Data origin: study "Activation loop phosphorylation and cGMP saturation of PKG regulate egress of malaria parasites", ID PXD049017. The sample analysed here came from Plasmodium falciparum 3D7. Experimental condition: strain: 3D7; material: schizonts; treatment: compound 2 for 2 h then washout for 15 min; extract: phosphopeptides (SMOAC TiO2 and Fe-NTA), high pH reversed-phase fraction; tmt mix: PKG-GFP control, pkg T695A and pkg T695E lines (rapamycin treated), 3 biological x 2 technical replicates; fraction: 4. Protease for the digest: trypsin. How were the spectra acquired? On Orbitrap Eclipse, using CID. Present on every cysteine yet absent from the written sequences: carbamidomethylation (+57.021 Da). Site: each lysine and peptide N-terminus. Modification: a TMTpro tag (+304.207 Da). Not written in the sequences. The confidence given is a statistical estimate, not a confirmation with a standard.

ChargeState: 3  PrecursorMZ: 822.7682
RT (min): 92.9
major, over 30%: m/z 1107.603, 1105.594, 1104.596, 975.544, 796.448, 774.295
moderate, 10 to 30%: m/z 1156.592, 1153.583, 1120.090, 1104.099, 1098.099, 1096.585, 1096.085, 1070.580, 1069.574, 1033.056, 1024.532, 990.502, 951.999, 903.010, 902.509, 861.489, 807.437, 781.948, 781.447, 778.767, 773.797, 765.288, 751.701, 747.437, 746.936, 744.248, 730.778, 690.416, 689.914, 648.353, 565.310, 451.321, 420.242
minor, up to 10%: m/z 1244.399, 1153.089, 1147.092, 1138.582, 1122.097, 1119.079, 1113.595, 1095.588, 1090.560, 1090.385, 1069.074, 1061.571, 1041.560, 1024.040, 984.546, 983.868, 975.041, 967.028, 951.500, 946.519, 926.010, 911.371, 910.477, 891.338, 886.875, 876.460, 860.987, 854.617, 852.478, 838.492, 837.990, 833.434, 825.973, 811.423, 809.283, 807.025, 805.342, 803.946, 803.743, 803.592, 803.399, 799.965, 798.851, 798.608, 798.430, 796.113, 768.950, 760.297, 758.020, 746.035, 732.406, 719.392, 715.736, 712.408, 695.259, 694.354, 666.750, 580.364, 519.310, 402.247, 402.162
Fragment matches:
* 402.247 = y3 +NLR
* 565.310 = y4 +Y
* 694.354 = y5 +E
* 807.437 = y6 +L
* 1024.040 = y14++
* 420.242 = b1 +D
* 519.310 = b2 +V
* 648.353 = b3 +E
* 719.392 = b4 +A
* 833.434 = b5 +N
* 946.519 = b6 +I
* 689.914 = b7++ +K
* 746.936 = b8++ +N
* 951.500 = b11++ +S[+79.9663]LE
* 876.460 = y7-H3PO4
* 990.502 = y8-H3PO4
* 860.987 = y12-H3PO4++
* 975.041 = y14-H3PO4++
* 781.447 = b9-H3PO4++
* 837.990 = b10-H3PO4++
* 902.509 = b11-H3PO4++
* 690.416 = b7++ isotope
* 747.437 = b8++ isotope
* 781.948 = b9-H3PO4++ isotope
* 838.492 = b10-H3PO4++ isotope
* 903.010 = b11-H3PO4++ isotope
* 951.999 = b11++ isotope
* 1024.532 = y14++ isotope
Potential peptides:
1) DVEANIKNS[+79.9663]LEYNLR (0.99)
Modified residues: phosphorylation on S9
Calculated monoisotopic mass: 2465.2812 Da
Mass error: +0.6 ppm
Share of listed intensity explained: 27%
Source protein: Importin-7, putative (PF3D7_0706000, C0H4L1)
Location: 631-645
Measured neutral mass: 2465.283 Da